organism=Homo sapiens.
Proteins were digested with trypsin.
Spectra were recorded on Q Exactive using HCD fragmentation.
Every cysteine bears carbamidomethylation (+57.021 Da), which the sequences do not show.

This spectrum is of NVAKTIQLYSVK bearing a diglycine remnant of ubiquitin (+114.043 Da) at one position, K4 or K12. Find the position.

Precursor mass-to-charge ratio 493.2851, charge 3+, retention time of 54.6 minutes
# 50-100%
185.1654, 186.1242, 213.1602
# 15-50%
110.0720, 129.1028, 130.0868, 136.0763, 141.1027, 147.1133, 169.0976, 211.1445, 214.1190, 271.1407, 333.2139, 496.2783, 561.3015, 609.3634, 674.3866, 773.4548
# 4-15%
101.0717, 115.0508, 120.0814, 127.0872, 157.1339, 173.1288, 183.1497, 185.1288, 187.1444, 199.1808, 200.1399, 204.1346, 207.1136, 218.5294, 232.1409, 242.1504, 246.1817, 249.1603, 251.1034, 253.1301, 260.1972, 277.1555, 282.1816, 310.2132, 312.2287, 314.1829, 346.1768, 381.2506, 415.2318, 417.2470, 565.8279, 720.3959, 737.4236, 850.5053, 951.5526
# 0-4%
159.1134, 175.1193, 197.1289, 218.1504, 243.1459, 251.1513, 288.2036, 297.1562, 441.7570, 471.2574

K4 is the modified position, so the peptide reads NVAK[GG]TIQLYSVK. K4 fits y(1) at 147.1133, y(3) at 333.2139 and y(8) at 951.5526; the alternative, K12, fails to.

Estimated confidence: 99%
What each peak is: 147.1133 = y(1), 246.1817 = y(2), 333.2139 = y(3), 496.2783 = y(4), 609.3634 = y(5), 737.4236 = y(6), 850.5053 = y(7), 951.5526 = y(8), 214.1190 = b(2), 129.1028 = y(1)-H2O, 130.0868 = y(1)-NH3, 720.3959 = y(6)-NH3, 417.2470 = y(7)-NH3++, 186.1242 = a(2), 415.2318 = AK[GG]T internal, 101.0717 = immonium Q, 136.0763 = immonium Y
Apparently also in the isolation window: LVVLGSGGVGK, charge 2, m/z 493.31; its peaks: 204.1346 = y(2), 213.1602 = b(2), 312.2287 = b(3), 561.3015 = y(7), 674.3866 = y(8), 773.4548 = y(9)